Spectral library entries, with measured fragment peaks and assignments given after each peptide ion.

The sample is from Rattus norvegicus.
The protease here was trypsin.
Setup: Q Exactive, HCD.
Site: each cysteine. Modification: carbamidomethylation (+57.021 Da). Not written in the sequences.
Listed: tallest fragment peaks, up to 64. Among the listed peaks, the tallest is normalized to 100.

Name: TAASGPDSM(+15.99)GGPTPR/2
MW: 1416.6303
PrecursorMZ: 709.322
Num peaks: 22
145.098 65 a2
158.286 32
170.665 26
173.093 100 b2
175.119 62 y1
212.278 63
244.129 44 b3
272.175 30 y2
283.752 24
300.788 46
300.821 52
373.626 26
411.321 27
437.285 27
484.303 25
504.269 70
584.314 27 y6
665.345 48
691.366 28
1030.462 52 y10
1087.479 67 y11
1243.279 32
Estimated confidence: 0.99

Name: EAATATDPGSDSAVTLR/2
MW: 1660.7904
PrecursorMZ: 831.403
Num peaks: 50
145.097 6
149.113 2
155.082 7 int PG
159.092 8
173.093 16 a2
175.119 33 y1
183.076 4 b2-H2O
201.088 12 b2
208.092 3
208.111 5
226.119 7
227.893 3
234.146 2
244.129 3 a3
254.113 6 b3-H2O
272.124 13 b3
283.141 3
288.203 3 y2
290.145 9
310.142 2
315.166 3 int AATA
327.168 6
337.150 13
337.536 2
355.161 15 b4-H2O
373.173 7 b4
389.168 4 int TATD
389.250 7 y3
398.206 2
408.187 6
426.198 10 b5-H2O
442.196 4
444.207 4 b5
460.196 2
488.315 3 y4
527.241 6 b6-H2O
624.261 4
646.390 8 y6
730.405 3
761.417 3 y7
814.402 8
815.390 18
822.900 2 p-NH3^2
848.443 4 y8
905.462 6 y9
1002.521 100 y10
1117.547 18 y11
1218.599 19 y12
1289.626 10 y13
1390.652 4
Estimated confidence: 0.99

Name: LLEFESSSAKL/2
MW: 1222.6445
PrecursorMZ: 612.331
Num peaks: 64
141.103 5
147.113 15
156.076 7
158.093 5
175.119 19
183.150 5
185.165 12
187.108 15
187.145 8
190.053 25
197.129 8
199.181 100 a2
199.200 6
200.140 8 int AK
201.124 20
207.112 7
211.145 5
212.867 6
213.088 5
213.162 5
215.103 6
215.139 12 int LE-CO
226.155 5
227.176 47 b2
229.119 6
231.113 9
243.135 9 int LE
244.132 5
244.165 6
249.091 5
249.124 8 int EF-CO
259.109 5 int EF-H2O
260.197 11 y2
277.119 7 int EF
283.145 5
284.160 7
289.162 12
300.813 4
315.129 4
331.234 5 y3
341.219 12
356.218 9 b3
418.203 11
418.261 7 y4
505.299 6 y5
531.284 13
592.329 17 y6
595.246 5
621.320 6
659.379 8
703.369 5 y7-H2O
721.376 17 y7
774.399 8
807.405 6
808.421 6
868.439 28 y8
881.429 10
979.464 10 y9-H2O
990.477 10
995.475 5
997.482 60 y9
1054.547 5
1110.552 13 y10
1134.525 5
Estimated confidence: 0.99

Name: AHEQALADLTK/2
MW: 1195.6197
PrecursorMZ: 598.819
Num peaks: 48
147.113 35 y1
166.062 15
171.114 6
175.120 19
181.110 27 a2
185.166 9
187.108 5
188.038 5
192.078 26
209.103 100 b2
209.124 9
226.118 7
226.929 5
232.142 13
233.166 17
245.895 6
248.160 26 y2
251.151 6
261.155 7
267.109 8 int HE
284.122 6
286.142 6
300.811 17
304.161 9
320.132 7 b3-H2O
338.146 26 b3
339.157 5
353.182 8
361.246 14 y3
444.223 7
465.931 6
466.206 8 b4
537.240 13 b5
547.309 8 y5
563.295 7 y10^2
615.563 6
628.321 6
650.327 8 b6
731.443 10 y7
787.361 13
826.371 20
836.383 15 b8
877.435 13
949.465 7 b9
955.408 36
970.523 8 y9-H2O
985.443 7
988.526 44 y9
Estimated confidence: 0.99